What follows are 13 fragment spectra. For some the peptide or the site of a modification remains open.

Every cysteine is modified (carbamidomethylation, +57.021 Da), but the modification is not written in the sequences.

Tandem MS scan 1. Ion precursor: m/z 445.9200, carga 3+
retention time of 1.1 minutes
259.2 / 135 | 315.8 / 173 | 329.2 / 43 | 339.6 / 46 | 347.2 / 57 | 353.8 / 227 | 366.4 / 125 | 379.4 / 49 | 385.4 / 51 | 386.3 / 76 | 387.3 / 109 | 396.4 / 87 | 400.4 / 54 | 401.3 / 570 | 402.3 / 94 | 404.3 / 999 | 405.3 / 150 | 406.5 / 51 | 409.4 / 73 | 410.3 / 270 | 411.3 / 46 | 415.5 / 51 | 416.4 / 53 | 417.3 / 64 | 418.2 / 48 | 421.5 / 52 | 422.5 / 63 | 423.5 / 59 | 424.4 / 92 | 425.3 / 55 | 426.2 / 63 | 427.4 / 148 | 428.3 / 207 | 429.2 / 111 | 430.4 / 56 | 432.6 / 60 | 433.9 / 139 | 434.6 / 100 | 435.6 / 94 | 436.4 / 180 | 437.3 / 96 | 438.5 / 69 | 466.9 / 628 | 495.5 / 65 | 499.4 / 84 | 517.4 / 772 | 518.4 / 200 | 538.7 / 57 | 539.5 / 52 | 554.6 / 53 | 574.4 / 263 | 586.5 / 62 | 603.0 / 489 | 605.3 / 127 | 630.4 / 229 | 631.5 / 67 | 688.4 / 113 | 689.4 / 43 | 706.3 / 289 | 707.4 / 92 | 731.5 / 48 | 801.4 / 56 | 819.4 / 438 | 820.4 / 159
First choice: IGAAEYTILGTVK (probable)
Intensity explained: 71%; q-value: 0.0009; Observed mass: 1334.738 Da
Annotation: y3 347.2, y4 404.3, y5 517.4, y5(2+) 259.2, y6 630.4, y6(2+) 315.8, y7 731.5, y7(2+) 366.4, b6 605.3, b7 706.3, b7(2+) 353.8, b8 819.4, b8(2+) 410.3, b9(2+) 466.9, y3-18 329.2, y4-18 386.3, y5-18 499.4, y11-18(2+) 574.4, y12-18(2+) 603.0, b7-18 688.4, b8-18 801.4, b8-18(2+) 401.3, y4 iso1 405.3, y5 iso1 518.4, y6 iso1 631.5, b7-18 iso1 689.4, b7 iso1 707.4, b8 iso1 820.4

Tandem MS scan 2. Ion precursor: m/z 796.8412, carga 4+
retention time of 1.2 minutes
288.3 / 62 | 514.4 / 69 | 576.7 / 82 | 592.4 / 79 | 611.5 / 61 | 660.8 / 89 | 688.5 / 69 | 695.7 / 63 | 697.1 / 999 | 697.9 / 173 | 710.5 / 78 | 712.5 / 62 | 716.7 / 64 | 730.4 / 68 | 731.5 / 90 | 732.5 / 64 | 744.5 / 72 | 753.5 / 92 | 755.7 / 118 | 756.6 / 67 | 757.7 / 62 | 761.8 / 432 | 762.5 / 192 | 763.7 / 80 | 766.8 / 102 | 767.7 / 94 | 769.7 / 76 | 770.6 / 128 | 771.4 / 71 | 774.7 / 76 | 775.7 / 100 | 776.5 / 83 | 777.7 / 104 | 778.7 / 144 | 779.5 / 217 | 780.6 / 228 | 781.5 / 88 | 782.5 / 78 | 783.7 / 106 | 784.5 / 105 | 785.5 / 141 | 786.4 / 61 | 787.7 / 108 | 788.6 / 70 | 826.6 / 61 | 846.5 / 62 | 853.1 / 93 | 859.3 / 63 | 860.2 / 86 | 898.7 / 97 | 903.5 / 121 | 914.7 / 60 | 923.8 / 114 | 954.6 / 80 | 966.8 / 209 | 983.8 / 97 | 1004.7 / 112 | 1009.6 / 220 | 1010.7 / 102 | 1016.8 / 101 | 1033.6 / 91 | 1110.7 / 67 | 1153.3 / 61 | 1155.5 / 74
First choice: DPTYDFYDNDAACRPYTSEGDGCILIR (probable)
Intensity explained: 16%; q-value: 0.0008; Observed mass: 3183.336 Da
Annotation: y2 288.3, y4 514.4, y6 731.5, y7 846.5, y8 903.5, y15(2+) 898.7, y20(3+) 761.8, b13(2+) 774.7, b14(2+) 853.1, b17(2+) 1033.6

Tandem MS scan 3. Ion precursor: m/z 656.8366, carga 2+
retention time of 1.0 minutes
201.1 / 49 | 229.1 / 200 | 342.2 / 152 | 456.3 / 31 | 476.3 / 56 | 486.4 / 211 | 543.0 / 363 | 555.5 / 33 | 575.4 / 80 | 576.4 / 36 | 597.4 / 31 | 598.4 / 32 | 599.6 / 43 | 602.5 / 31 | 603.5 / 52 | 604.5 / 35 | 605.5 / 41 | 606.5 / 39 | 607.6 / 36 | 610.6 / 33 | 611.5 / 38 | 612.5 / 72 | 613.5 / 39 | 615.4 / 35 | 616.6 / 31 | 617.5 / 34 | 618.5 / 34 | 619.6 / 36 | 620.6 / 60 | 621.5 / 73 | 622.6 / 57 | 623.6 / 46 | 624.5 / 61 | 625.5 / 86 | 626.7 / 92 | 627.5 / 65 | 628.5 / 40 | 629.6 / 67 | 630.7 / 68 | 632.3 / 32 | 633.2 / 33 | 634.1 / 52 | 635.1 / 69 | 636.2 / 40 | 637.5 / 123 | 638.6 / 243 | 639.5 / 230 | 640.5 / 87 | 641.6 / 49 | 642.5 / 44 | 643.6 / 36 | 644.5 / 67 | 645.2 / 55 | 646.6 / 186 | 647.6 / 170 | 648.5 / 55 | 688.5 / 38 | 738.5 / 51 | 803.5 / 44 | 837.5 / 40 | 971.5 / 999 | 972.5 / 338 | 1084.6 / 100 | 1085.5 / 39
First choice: VEIPADIVADDR (confident)
Intensity explained: 49%; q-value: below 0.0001; Observed mass: 1311.659 Da
Annotation: y4 476.3, y5 575.4, y6 688.5, y7 803.5, y9 971.5, y9(2+) 486.4, y10 1084.6, y10(2+) 543.0, b2 229.1, b3 342.2, b6 625.5, b7 738.5, b8 837.5, a2 201.1, y5 iso1 576.4, y9 iso1 972.5, y10 iso1 1085.5

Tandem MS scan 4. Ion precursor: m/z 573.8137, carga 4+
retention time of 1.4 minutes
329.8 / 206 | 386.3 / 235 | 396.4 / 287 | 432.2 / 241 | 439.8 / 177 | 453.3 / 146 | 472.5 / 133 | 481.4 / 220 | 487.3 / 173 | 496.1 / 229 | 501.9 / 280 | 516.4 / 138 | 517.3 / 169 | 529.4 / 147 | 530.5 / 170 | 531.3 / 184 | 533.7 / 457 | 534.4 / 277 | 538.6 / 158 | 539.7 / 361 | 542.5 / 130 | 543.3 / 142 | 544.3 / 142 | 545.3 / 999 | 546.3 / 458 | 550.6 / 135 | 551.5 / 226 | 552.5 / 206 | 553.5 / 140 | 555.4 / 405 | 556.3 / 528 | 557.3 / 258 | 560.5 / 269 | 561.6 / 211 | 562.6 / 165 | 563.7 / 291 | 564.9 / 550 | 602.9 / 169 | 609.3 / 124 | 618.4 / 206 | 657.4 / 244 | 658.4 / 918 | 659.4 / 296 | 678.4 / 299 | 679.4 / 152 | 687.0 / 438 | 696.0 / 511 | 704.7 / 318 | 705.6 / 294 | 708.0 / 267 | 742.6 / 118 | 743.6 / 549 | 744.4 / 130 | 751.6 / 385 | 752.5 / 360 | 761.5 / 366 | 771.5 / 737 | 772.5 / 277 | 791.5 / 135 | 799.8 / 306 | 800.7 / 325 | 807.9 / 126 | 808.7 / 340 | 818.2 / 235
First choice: HTITPQLSTEDNALLLIDLGK (possible); or HTLTPQLSTEDNALLLIDLGK (possible)
Observed mass: 2291.226 Da
Annotation, taking the likeliest candidate: y4 432.2, y5 545.3, y6 658.4, y7 771.5, y12(2+) 657.4, y13(2+) 708.0, y14(2+) 751.6, b4 453.3, b6 678.4, b7 791.5, b7(2+) 396.4, b8(2+) 439.8, b13(2+) 704.7, b14(2+) 761.5, b15(2+) 818.2, y5 iso1 546.3, y6 iso1 659.4, b6 iso1 679.4, y7 iso1 772.5

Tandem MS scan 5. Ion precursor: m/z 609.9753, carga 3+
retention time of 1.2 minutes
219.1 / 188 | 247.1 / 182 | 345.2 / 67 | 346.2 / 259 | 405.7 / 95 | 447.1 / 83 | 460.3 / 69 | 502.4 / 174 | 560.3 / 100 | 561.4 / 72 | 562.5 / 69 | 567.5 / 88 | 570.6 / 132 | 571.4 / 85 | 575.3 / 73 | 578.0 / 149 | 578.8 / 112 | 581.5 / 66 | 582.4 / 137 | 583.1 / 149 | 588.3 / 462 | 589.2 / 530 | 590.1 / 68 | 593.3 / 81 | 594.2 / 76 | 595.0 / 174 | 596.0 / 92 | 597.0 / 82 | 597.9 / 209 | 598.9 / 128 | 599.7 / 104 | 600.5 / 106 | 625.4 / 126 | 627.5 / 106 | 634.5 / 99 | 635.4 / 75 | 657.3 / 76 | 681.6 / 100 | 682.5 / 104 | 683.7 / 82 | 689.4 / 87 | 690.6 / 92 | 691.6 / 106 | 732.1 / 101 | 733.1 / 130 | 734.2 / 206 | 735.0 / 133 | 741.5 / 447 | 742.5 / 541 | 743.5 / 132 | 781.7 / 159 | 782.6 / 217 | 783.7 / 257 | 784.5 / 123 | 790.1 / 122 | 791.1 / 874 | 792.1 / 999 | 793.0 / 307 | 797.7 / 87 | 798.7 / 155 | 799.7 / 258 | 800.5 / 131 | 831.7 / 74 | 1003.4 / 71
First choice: FVTDLSQPVSVYM[Oxidation]TPK (probable)
Intensity explained: 17%; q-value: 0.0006; Observed mass: 1826.904 Da
Annotation: y3 345.2, b2 247.1, b13(2+) 742.5, a2 219.1, y14(2+) or b7 791.1

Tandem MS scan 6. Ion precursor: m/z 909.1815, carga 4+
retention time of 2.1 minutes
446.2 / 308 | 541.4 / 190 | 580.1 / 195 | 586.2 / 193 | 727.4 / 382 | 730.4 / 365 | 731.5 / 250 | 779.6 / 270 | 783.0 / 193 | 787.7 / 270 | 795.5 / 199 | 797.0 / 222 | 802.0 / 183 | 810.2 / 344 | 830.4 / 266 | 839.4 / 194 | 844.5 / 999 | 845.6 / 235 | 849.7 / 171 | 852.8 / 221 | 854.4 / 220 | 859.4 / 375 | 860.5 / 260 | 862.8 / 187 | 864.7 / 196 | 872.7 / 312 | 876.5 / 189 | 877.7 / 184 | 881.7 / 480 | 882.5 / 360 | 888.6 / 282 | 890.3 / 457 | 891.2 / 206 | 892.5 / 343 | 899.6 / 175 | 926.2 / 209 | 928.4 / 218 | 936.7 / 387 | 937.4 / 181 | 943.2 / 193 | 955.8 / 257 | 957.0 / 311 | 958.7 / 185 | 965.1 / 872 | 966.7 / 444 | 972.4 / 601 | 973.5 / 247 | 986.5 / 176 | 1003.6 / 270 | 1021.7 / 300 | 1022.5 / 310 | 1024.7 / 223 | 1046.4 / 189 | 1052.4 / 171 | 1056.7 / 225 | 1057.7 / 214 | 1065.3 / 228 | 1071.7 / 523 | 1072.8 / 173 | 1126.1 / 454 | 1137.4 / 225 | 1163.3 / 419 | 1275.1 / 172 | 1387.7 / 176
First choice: GAGELLGEEQSGSM[Oxidation]ETIGFSLYM[Oxidation]ELLENAVDALK (probable)
Intensity explained: 31%; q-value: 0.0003; Observed mass: 3632.697 Da
Annotation: y4 446.2, y7 730.4, y8 859.4, y9 972.4, y16(2+) 936.7, y17(2+) 965.1, y18(2+) 1021.7, b8 727.4, b18(2+) 881.7, b24(2+) 1275.1, b17-18(2+) 844.5, y8 iso1 860.5, y9 iso1 973.5

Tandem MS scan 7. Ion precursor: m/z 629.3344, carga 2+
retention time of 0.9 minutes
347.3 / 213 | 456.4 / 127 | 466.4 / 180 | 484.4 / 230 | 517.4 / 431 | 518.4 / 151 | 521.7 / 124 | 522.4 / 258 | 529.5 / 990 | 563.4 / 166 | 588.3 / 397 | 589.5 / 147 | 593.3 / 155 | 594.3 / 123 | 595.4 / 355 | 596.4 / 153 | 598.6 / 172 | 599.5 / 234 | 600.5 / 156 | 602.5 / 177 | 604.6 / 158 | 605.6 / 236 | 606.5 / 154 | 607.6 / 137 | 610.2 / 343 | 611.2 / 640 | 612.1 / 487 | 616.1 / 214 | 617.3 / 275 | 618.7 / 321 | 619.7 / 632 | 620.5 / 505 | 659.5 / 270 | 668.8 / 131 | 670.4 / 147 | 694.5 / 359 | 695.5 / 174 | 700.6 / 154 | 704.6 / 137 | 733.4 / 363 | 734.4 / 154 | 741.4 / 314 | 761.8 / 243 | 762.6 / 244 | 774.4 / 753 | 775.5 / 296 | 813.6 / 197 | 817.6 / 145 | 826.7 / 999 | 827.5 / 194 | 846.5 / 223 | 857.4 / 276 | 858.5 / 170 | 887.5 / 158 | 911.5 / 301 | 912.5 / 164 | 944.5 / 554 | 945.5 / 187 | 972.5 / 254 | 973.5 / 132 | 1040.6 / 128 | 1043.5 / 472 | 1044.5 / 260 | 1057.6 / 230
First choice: AELGLDAAGIEAK (likely); or AEIGLDAAGIEAK (unlikely)
Observed mass: 1256.654 Da
Annotation, taking the likeliest candidate: y3 347.3, y5 517.4, y6 588.3, y7 659.5, y8 774.4, y9 887.5, y10 944.5, y11 1057.6, y11(2+) 529.5, b5 484.4, b7 670.4, b8 741.4, b10 911.5, b11 1040.6, b5-18 466.4, a5 456.4, y5 iso1 518.4, y6 iso1 589.5, y8 iso1 775.5, b10 iso1 912.5, y10 iso1 945.5

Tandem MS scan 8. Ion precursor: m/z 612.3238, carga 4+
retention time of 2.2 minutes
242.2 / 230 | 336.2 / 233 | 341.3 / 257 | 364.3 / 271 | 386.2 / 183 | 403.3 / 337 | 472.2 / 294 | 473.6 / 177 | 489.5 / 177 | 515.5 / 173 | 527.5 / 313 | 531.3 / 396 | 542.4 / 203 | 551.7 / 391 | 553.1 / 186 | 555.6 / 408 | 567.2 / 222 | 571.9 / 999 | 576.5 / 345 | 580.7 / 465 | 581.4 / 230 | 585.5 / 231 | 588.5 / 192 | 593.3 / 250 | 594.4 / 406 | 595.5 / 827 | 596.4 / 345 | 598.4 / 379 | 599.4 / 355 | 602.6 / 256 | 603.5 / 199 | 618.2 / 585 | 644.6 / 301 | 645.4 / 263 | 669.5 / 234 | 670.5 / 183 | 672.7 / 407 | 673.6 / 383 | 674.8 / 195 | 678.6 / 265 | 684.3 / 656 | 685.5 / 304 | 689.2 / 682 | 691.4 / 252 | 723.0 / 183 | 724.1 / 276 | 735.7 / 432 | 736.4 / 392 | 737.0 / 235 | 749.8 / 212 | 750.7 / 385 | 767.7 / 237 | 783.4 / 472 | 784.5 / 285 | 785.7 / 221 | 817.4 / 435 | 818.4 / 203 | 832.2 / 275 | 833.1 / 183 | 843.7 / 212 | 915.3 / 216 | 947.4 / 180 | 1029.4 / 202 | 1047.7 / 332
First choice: GALVDDIVYTIALTAIQASQQQQ (probable)
Intensity explained: 35%; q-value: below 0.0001; Observed mass: 2445.266 Da
Annotation: y3 403.3, y4 531.3, y5 618.2, y6 689.2, y7 817.4, b3 242.2, b4 341.3, b7 684.3, b8 783.4, b10 1047.7, b11(2+) 580.7, b18(2+) 915.3, b10-18 1029.4, b11-18(2+) 571.9, b7 iso1 685.5, b8 iso1 784.5, y7 iso1 818.4

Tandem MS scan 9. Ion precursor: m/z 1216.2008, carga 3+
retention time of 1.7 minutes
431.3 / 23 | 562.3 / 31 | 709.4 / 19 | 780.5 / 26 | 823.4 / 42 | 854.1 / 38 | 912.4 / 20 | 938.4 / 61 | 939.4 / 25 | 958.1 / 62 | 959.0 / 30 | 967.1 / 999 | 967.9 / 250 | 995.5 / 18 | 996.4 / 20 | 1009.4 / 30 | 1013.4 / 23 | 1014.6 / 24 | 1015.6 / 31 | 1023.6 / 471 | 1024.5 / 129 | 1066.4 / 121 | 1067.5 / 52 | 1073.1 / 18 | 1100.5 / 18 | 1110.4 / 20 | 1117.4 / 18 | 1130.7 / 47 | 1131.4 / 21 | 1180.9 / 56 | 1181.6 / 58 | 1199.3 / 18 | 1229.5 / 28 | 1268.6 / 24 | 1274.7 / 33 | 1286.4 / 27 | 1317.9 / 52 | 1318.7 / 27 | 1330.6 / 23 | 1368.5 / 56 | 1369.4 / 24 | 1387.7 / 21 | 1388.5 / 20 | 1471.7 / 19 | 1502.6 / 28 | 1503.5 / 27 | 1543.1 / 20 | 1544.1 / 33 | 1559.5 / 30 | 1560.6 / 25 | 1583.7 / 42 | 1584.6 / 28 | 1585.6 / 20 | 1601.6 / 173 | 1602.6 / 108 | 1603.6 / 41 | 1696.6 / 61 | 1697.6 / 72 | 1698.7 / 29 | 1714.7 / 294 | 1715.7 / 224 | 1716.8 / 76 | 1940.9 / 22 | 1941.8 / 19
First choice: NYGVTYDVTSWTDVLPEFGGDTYGADNFMQQR (confident)
Intensity explained: 73%; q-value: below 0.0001; Observed mass: 3645.581 Da
Annotation: y3 431.3, y4 562.3, y6 823.4, y7 938.4, y8 1009.4, y9 1066.4, y10 1229.5, y11 1330.6, y14 1559.5, y14(2+) 780.5, y15(2+) 854.1, y17(2+) 967.1, y18(2+) 1023.6, y20(2+) 1130.7, y21(2+) 1180.9, b8 912.4, b9 1013.4, b10 1100.5, b11 1286.4, b12 1387.7, b14 1601.6, b15 1714.7, b17 1940.9, b14-18 1583.7, b15-18 1696.6, b15-17 1697.6, y7 iso1 939.4, y9 iso1 1067.5, b12 iso1 1388.5, y14 iso1 1560.6, b14 iso1 1602.6, b15-17 iso1 1698.7, b15 iso1 1715.7, b17 iso1 1941.8

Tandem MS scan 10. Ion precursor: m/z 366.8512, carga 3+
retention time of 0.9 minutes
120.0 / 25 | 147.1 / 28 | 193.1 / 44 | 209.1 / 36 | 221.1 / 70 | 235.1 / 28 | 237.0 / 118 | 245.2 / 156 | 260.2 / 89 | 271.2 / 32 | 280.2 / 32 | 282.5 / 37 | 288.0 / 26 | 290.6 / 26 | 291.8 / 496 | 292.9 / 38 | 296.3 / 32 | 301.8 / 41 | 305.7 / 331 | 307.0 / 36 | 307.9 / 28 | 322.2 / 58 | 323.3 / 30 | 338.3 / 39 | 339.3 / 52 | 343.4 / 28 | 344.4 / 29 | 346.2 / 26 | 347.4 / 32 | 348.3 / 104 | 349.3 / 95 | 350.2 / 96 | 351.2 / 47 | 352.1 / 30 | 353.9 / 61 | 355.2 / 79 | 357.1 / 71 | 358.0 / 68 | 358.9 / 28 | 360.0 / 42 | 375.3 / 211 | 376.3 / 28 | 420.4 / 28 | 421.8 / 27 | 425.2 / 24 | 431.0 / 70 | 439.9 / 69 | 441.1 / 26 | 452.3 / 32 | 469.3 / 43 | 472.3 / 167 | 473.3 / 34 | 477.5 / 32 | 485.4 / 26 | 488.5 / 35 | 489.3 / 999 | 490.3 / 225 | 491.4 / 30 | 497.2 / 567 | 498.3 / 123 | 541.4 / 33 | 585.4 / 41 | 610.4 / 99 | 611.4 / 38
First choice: GYEFINDIK (confident)
Intensity explained: 57%; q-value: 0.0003; Observed mass: 1097.532 Da
Annotation: y1 147.1, y2 260.2, y4 489.3, y4(2+) 245.2, b2 221.1, b3 350.2, b4 497.2, b5 610.4, b5(2+) 305.7, y4-17 472.3, a3 322.2, y3 or y6(2+) 375.3, y4-17 iso1 473.3, y4 iso1 490.3, b4 iso1 498.3, b5 iso1 611.4

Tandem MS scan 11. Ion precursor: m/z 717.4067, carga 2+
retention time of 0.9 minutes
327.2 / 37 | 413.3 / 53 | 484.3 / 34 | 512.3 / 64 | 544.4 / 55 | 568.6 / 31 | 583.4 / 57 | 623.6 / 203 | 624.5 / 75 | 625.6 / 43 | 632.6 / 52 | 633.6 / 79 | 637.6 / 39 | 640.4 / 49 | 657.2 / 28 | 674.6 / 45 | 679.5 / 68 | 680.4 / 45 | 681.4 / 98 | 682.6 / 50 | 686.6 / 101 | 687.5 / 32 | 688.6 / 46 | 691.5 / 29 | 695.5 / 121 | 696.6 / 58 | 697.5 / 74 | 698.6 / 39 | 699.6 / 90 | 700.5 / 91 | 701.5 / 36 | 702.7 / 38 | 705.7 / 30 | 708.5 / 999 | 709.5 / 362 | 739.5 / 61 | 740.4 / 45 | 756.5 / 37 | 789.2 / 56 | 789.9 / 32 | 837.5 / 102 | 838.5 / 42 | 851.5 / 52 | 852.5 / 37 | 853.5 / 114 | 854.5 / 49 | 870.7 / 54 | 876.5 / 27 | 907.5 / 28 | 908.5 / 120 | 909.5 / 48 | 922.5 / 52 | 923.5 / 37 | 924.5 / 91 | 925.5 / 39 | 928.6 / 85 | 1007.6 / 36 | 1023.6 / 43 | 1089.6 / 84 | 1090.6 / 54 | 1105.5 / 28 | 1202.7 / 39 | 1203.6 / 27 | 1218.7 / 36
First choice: DALIVKEPGGLGHK (likely)
Observed mass: 1432.799 Da
Annotation: y9 922.5, b4 413.3, b5 512.3, b6 640.4, b6-17 623.6, a5 484.3, prec-18(2+) 708.5

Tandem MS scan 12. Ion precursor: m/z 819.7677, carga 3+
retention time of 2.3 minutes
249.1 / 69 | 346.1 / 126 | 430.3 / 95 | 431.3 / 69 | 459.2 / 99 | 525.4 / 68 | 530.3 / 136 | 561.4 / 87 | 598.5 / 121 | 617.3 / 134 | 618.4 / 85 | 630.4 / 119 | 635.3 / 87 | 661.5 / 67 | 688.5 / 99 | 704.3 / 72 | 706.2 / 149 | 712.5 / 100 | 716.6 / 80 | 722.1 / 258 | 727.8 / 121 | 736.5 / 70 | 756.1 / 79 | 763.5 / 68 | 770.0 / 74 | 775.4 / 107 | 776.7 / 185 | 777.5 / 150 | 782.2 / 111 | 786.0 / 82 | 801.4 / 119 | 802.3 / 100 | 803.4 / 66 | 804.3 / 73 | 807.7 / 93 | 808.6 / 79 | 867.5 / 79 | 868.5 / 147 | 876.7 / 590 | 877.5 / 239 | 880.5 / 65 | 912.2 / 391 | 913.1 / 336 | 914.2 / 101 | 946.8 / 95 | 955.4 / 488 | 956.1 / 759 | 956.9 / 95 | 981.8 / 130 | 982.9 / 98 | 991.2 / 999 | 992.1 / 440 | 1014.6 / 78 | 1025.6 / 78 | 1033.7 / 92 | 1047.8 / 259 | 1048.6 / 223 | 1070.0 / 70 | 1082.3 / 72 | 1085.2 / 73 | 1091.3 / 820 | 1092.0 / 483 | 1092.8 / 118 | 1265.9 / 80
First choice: LYSIASAQAEVESEVHITVGVVR (confident)
Intensity explained: 47%; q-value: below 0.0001; Observed mass: 2456.281 Da
Annotation: y4 430.3, y6 630.4, y8 880.5, y11(2+) 598.5, y13(2+) 712.5, y16(2+) 876.7, y17(2+) 912.2, y18(2+) 955.4, y19(2+) 991.2, y20(2+) 1047.8, y21(2+) 1091.3, y22(3+) 782.2, b6 635.3, b7 706.2, b19(2+) 1014.6, y16-18(2+) 867.5, b3-18 346.1, b4-18 459.2, b5-18 530.3, b6-18 617.3, b7-18 688.5, a2 249.1

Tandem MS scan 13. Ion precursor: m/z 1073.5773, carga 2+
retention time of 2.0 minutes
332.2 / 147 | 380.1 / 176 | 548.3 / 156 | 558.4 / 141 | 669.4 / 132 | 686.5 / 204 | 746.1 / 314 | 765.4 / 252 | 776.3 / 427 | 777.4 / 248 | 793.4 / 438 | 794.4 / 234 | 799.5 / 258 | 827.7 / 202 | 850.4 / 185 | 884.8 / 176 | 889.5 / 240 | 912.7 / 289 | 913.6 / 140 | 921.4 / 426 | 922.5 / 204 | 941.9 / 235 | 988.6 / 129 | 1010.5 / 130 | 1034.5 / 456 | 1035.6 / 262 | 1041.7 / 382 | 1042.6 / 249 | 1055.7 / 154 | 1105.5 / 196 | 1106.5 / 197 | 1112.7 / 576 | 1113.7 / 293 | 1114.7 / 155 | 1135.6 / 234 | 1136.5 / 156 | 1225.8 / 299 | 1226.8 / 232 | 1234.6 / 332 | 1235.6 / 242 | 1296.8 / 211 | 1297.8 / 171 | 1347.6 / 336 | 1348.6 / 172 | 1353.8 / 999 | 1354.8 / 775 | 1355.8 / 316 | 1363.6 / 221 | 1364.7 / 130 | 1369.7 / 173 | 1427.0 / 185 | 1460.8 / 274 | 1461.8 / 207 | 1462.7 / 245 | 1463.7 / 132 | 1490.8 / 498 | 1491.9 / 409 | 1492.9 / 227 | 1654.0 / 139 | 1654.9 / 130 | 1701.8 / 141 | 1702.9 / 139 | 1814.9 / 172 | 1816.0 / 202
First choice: TYDIYHGALAELIQLLGAGK (confident)
Intensity explained: 74%; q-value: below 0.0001; Observed mass: 2145.140 Da
Annotation: y4 332.2, y6 558.4, y7 686.5, y8 799.5, y9 912.7, y10 1041.7, y11 1112.7, y12 1225.8, y13 1296.8, y14 1353.8, y15 1490.8, y15(2+) 746.1, y16 1654.0, y16(2+) 827.7, b3 380.1, b6 793.4, b7 850.4, b8 921.4, b9 1034.5, b10 1105.5, b11 1234.6, b12 1347.6, b13 1460.8, b15 1701.8, b16 1814.9, y7-17 669.4, a6 765.4, b6 iso1 794.4, y9 iso1 913.6, b8 iso1 922.5, b9 iso1 1035.6, y10 iso1 1042.6, y11 iso1 1113.7, y12 iso1 1226.8, b11 iso1 1235.6, y13 iso1 1297.8, b12 iso1 1348.6, y14 iso1 1354.8, b13 iso1 1461.8, y15 iso1 1491.9, y16 iso1 1654.9, b15 iso1 1702.9, b16 iso1 1816.0

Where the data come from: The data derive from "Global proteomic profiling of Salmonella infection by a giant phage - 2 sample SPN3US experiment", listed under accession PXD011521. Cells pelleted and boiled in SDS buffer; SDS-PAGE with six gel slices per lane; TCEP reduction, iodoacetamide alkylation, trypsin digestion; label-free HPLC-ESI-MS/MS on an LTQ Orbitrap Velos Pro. The proteins had been digested by trypsin. Acquisition was done on LTQ Orbitrap Velos. Fragments were measured at unit resolution, so match them within 0.5 m/z.